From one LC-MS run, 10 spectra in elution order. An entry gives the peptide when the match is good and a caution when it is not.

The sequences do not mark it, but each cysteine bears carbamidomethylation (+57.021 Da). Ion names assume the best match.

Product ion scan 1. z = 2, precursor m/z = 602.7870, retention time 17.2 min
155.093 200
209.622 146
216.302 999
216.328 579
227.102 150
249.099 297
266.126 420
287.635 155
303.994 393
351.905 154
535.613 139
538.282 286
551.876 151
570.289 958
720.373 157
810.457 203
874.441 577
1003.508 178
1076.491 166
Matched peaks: no assignments
Candidates, best first: unidentified

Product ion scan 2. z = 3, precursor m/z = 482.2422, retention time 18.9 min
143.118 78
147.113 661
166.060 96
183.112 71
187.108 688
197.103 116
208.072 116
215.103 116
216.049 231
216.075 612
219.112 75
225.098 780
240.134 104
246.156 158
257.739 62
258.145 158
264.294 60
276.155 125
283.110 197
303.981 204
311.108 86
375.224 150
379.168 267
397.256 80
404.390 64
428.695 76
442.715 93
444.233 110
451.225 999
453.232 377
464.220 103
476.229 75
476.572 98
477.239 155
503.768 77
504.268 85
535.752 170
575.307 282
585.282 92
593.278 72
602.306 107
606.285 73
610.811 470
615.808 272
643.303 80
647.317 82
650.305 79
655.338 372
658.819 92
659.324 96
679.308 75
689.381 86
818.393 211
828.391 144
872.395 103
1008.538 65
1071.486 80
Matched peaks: no assignments
Candidates, best first: none found

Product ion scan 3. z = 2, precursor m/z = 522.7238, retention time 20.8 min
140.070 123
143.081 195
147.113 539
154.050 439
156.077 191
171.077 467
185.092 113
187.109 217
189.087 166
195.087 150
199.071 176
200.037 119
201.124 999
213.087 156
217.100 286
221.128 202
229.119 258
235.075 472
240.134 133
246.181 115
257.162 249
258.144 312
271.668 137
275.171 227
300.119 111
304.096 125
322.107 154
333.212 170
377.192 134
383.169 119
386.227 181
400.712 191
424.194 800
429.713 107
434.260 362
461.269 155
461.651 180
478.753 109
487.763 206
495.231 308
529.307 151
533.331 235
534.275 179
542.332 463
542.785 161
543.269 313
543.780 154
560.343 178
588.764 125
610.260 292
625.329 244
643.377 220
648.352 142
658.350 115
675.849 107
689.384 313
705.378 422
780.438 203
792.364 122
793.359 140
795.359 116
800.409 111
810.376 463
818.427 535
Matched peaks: no assignments
Candidates, best first: unidentified

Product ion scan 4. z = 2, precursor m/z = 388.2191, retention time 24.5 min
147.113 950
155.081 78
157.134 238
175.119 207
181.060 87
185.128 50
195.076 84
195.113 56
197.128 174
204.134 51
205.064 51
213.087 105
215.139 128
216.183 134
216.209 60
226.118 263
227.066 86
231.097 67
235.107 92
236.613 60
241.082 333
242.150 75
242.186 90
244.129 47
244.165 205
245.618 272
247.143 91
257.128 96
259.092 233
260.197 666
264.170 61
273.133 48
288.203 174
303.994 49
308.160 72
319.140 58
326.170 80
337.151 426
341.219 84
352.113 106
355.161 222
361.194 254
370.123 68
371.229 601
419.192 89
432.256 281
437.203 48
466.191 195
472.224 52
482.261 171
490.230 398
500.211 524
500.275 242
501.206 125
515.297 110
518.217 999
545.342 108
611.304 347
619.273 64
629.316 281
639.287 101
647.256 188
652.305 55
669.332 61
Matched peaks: no assignments
Candidates, best first: unassigned

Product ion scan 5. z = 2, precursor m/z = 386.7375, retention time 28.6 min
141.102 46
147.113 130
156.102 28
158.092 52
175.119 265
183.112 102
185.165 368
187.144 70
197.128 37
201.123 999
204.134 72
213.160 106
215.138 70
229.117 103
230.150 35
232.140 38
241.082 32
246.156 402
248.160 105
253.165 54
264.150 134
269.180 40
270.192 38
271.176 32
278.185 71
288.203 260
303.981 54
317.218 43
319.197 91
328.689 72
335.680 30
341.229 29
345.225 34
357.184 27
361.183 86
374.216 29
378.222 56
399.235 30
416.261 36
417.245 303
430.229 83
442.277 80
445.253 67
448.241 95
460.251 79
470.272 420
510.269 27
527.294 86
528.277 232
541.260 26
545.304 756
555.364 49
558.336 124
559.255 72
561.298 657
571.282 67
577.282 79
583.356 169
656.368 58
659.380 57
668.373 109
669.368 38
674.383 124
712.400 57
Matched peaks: 175.119 y1; 246.156 y2; 374.216 y3; 445.253 y4; 558.336 y5; 659.380 y6; 215.138 b2; 158.092 y1-NH3; 357.184 y3-NH3; 197.128 b2-H2O; 187.144 a2; 378.222 prec-NH3++
Candidates, best first:
1. LTIAQAR (prob. 90%)
Molecular formula: C33H61N11O10; Taxon: Bos taurus

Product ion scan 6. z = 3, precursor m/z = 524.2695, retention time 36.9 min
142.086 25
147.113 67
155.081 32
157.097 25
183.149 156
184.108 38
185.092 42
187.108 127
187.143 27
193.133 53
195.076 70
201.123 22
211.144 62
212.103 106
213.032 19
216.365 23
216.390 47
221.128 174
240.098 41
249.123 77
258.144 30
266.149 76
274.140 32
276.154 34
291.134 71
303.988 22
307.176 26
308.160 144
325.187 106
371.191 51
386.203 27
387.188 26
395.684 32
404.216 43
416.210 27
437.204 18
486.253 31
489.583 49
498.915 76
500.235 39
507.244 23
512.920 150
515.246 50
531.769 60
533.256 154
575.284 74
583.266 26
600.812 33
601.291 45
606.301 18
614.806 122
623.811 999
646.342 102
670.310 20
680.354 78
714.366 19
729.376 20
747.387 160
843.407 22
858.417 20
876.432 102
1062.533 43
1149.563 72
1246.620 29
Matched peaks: 147.113 y1; 276.154 y2; 1149.563 y10; 575.284 y10++; 1246.620 y11; 623.811 y11++; 416.210 y11+++; 680.354 y12++; 486.253 y13+++; 212.103 b2; 325.187 b3; 729.376 b7; 258.144 y2-H2O; 614.806 y11-H2O++; 195.076 b2-NH3; 307.176 b3-H2O; 308.160 b3-NH3; 583.266 b11-NH3++; 184.108 a2; 183.149 int. PL-CO; 211.144 int. PL
Candidates, best first:
1. NPLPYGSHNTTLEK (prob. 70%)

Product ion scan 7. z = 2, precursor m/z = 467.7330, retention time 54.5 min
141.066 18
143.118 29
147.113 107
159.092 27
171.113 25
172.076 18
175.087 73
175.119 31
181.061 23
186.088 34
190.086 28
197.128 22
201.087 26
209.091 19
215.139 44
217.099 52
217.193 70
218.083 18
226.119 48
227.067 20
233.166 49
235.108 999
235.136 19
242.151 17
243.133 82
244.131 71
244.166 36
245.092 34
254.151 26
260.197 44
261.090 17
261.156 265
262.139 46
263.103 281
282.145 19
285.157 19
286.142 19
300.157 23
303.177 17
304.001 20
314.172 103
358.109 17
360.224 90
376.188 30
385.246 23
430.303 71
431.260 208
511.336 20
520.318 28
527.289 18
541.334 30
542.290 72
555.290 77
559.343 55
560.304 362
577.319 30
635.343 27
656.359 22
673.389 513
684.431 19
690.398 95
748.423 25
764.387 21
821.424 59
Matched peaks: 147.113 y1; 260.197 y2; 430.303 y4; 559.343 y5; 541.334 y5-H2O; 227.067 b2-H2O; 358.109 b3-H2O
Candidates, best first:
1. EDMEGLLK (prob. 90%)
Molecular formula: C39H67N9O15S; Taxon: Bos taurus
Probably mixed in: DFLEAVNK (2+, m/z 468.25): 261.156 y2; 263.103 b2; 360.224 y3; 376.188 b3; 431.260 y4; 560.304 y5; 673.389 y6

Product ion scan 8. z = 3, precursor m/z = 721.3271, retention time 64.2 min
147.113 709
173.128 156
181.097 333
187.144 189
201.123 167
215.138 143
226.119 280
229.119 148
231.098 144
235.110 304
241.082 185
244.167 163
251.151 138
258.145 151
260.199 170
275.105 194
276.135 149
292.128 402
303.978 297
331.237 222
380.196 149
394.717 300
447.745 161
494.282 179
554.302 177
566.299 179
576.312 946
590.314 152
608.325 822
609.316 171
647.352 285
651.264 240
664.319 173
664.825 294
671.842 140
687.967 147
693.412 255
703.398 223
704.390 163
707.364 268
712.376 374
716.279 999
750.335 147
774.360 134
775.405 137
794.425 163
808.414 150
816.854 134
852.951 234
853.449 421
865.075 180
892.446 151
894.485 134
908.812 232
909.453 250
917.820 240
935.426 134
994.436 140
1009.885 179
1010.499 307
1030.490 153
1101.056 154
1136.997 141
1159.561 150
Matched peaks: no assignments
Candidates, best first: unknown

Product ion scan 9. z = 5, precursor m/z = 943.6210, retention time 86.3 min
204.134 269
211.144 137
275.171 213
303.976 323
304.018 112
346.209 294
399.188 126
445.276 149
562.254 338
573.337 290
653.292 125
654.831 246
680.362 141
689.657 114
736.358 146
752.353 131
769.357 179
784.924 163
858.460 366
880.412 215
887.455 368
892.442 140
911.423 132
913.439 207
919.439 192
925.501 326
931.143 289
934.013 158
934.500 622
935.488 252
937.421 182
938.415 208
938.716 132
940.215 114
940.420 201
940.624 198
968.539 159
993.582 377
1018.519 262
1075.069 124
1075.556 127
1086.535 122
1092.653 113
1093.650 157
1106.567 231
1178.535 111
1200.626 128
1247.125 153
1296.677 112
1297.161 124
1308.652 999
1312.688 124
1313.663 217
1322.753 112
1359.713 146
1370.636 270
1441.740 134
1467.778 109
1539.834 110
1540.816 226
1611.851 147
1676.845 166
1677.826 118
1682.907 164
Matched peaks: no assignments
Candidates, best first: unassigned

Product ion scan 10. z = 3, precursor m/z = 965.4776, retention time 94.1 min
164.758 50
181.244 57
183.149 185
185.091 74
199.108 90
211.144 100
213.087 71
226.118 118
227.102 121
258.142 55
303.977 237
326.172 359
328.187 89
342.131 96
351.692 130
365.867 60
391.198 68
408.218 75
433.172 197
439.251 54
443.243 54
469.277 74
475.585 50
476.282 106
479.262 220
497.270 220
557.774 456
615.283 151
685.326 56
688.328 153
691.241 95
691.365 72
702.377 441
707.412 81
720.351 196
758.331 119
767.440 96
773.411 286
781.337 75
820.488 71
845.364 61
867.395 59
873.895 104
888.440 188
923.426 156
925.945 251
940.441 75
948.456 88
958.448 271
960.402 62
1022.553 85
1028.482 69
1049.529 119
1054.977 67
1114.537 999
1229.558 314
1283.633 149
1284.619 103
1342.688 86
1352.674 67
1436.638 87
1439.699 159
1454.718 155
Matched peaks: no assignments
Candidates, best first: unassigned

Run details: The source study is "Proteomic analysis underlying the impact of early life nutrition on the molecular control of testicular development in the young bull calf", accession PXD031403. Biological source: Bos taurus. The proteins had been digested by trypsin. MS2 spectra: HCD, acquired on Q Exactive.